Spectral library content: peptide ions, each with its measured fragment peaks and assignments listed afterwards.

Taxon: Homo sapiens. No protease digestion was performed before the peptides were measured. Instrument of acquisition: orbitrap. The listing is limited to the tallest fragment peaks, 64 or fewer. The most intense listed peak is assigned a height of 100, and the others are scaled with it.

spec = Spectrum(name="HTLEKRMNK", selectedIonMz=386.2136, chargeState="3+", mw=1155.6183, productMz=[129.103,130.087,147.113,166.098,169.134,187.145,197.129,209.093,211.120,215.140,221.104,239.115,240.135,285.229,290.161,306.193,308.173,311.146,352.200,389.168,423.214,451.230,463.231,487.264,496.759,513.260,530.289,531.271,543.806,548.298,641.358,659.377,660.314,676.394,677.335,765.440,770.398,772.417,773.404,787.425,788.412,790.428,805.437,828.446,873.463,874.449,883.448,884.431,890.490,891.475,901.458,918.522,947.487,965.508,993.500,1002.546,1010.522,1011.508,1019.568,1028.535,1103.583,1121.591,1138.619,1156.623], abundance=[100,23,13,16,5,50,11,6,6,12,5,30,7,5,9,4,5,6,5,12,5,10,5,13,9,7,10,16,8,21,6,15,10,39,13,8,7,8,10,12,20,14,41,5,10,13,6,10,5,22,10,14,6,6,18,8,25,6,14,7,5,18,20,15], assignment=["y1-H2O","y1-NH3","y1","","","","","","a2","","b2-H2O","b2","","","","","","","b3","","","","b4-H2O","","b8-H2O 2+","","y4-H2O","y4-NH3","","y4","","","","y5","","b6","","","","y6-H2O","y6-NH3","","y6","","","","","","","","","y7","","","b8-NH3","y8-NH3","b8","","y8","","","","","precursor"])
Estimated confidence: 0.99

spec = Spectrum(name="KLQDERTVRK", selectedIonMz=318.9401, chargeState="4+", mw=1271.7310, productMz=[125.000,129.103,130.087,131.118,133.086,136.076,143.118,147.113,169.027,173.093,173.129,175.119,177.113,197.165,213.053,225.160,231.064,256.178,257.079,258.865,261.063,286.188,289.592,303.215,308.901,311.147,315.178,336.896,356.122,375.235,402.283,420.246,434.245,434.713,443.229,468.248,485.277,498.767,499.259,503.332,507.280,531.339,637.396,642.369,659.433,660.380,753.440,756.414,770.447,775.407,788.476,797.269,841.501,886.438,903.469,952.572,970.541,981.513,998.539,1014.536,1016.549,1031.561,1144.646,1255.716], abundance=[23,73,25,6,51,6,5,22,20,3,5,12,4,11,7,6,5,4,4,4,4,8,9,6,15,4,4,4,5,6,4,4,20,6,7,6,4,4,13,10,6,13,7,22,12,69,15,14,58,23,97,8,11,71,41,11,13,4,16,100,9,62,15,9], assignment=["","y1-H2O","y1-NH3","","","","","y1","","","","","b3-NH3 2+","","","b2-NH3","","","","","","y2-NH3","","y2","","","","","","","y3","","","","","b4-NH3","b4","","","y4","y8-H2O 2+","","","","y5","","","","","","y6","","","","","","b8","","","y8-NH3","","y8","y9",""])
Estimated confidence: 0.99

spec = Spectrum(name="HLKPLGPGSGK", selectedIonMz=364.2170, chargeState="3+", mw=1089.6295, productMz=[126.055,127.087,129.103,130.087,136.076,144.066,147.113,154.050,155.082,157.134,165.055,171.077,178.135,183.150,185.129,189.087,197.129,200.104,204.135,209.104,215.140,217.083,223.156,238.654,251.151,281.125,291.168,293.223,299.135,317.147,319.140,348.189,367.235,371.241,379.247,418.258,424.329,443.237,445.242,474.321,484.253,487.276,502.263,552.301,561.388,562.274,570.254,572.264,580.297,598.310,615.348,618.410,621.484,630.394,646.404,673.311,690.334,712.399,727.377,744.343,761.371,768.461,1017.513,1090.638], abundance=[26,12,63,17,31,8,13,20,14,11,6,18,5,9,6,47,13,4,13,6,14,13,34,6,51,5,13,11,7,5,12,27,4,7,9,8,5,10,63,5,6,5,41,12,85,41,4,4,8,5,9,26,5,5,7,22,50,17,43,13,100,4,5,14], assignment=["","","y1-H2O","y1-NH3","","","y1","","","","","","","","","","","","y2","","","","a2","b4 2+","b2","","y3","","int. GPGS","","","y4","","","b3","","","","y5","","y6-H2O","","y6","","","","","","","","y7","a6","","","b6","","","y8","","","","","","precursor"])
Estimated confidence: 0.99